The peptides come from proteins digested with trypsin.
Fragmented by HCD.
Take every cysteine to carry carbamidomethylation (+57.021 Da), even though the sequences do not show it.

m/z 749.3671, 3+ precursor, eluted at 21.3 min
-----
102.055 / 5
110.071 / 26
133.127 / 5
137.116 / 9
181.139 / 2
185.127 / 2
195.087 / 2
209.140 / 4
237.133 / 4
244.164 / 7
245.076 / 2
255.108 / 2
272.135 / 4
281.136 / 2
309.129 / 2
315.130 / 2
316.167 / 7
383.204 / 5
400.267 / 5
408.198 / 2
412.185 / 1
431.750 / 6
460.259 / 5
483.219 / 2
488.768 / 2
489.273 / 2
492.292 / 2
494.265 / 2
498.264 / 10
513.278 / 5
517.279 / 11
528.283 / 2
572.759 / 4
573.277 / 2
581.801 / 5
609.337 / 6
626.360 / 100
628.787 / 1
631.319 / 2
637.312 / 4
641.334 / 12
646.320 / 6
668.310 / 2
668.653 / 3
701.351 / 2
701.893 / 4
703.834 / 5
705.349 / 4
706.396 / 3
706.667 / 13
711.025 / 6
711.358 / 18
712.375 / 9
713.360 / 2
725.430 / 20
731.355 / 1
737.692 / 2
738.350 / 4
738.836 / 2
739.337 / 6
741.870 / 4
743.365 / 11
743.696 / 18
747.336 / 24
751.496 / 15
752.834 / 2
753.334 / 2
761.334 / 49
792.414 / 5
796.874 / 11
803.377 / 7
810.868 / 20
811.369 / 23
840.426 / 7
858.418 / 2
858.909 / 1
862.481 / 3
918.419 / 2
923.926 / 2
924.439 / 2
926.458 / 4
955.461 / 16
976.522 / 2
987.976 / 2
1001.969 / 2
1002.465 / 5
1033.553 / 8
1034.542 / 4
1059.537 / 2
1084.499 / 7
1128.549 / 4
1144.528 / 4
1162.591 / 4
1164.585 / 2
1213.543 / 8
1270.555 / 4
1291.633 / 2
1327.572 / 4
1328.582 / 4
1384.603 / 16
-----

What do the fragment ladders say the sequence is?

The precursor has m/z 749.3671 and charge 3+, which gives a neutral mass of 2245.079 Da.

y series read C-terminus first; origin at water plus a proton (19.018):
y2 244.164: +225.146 = a gap that could be K + P
y3 400.267: +156.103 = R
y5 626.360: +226.093 = a gap that could be E + P
y6 725.430: +99.070 = V
y7 862.481: +137.051 = H
y(n) 976.522: +114.041 = a gap consistent with N, or G + G
y(n) 1033.553: +57.031 = G
y(n) 1162.591: +129.038 = E
y(n) 1291.633: +129.042 = E
The gap from the last y ion to the whole peptide (MH+) is 954.45, which corresponds to an unread stretch

b series, read from the N-terminus, beginning at a proton (1.007):
b2 272.135: +271.128 = a gap that could be D + R
b4 513.278: +241.143 = a gap that could be L/I + Q
b5 641.334: +128.056 = Q
b6 712.375: +71.041 = A
b7 840.426: +128.051 = Q
b8 955.461: +115.035 = D
b9 1084.499: +129.038 = E
b10 1213.543: +129.044 = E
b11 1270.555: +57.012 = G
b12 1327.572: +57.017 = G
b13 1384.603: +57.031 = G

The steps fix [271.128][241.143]QAQDEEGGGHV[226.093]R[225.146], where a mass stands for residues that they leave open.

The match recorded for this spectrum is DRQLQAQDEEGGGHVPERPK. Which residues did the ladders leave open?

271.128: DR, 271.128 by calculation
241.143: QL, 241.143 by calculation
226.093: PE, 226.095 by calculation
225.146: PK, 225.148 by calculation
Calculated mass 2245.084 Da; observed 2245.079 Da.

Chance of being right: 99%
Marked peaks:
y2	244.164
y3	400.267
y5	626.360
y6	725.430
y7	862.481
y7(2+)	431.750
y8(2+)	460.259
y9	976.522
y9(2+)	488.768
y10	1033.553
y10(2+)	517.279
y11	1162.591
y11(2+)	581.801
y12	1291.633
y12(2+)	646.320
y13(2+)	703.834
y15(2+)	803.377
y18(2+)	987.976
y19(3+)	711.025
b2	272.135
b4	513.278
b5	641.334
b6	712.375
b7	840.426
b8	955.461
b9	1084.499
b10	1213.543
b11	1270.555
b12	1327.572
b13	1384.603
b14(2+)	761.334
b15(2+)	810.868
b17(2+)	923.926
b18(2+)	1001.969
y5-NH3	609.337
y11-NH3(2+)	573.277
y12-H2O(2+)	637.312
y16-H2O(2+)	858.418
y16-NH3(2+)	858.909
b2-NH3	255.108
b14-NH3(2+)	752.834
p-H2O(3+)	743.365
p-NH3(3+)	743.696
internal GH	195.087
internal HV-CO	209.140
internal HV	237.133
internal DE	245.076
internal GGGH	309.129
internal AQD	315.130
internal PER	383.204
immonium E	102.055
immonium H	110.071
y9(2+) M+1	489.273
b14-NH3(2+) M+1	753.334
b15(2+) M+1	811.369
b18(2+) M+1	1002.465
b12 M+1	1328.582